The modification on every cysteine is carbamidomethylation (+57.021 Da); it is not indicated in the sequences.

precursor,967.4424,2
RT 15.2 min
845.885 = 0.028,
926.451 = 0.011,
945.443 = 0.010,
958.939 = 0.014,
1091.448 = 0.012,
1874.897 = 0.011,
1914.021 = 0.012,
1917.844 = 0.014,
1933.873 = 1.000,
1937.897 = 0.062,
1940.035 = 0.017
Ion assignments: y_9+ 1091.45, y_14++ 845.89, prec-NH3++ 958.94, prec+ 1933.87
What it could be: {"GSVCNVLLTSCHDGVCR": "about even"}

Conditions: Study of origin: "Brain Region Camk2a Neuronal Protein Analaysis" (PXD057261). Species: Mus musculus. Sample details: extract: BONCAT-labelled protein enrichment (DBCO beads). Digestion protease: trypsin. Instrument used: timsTOF Pro.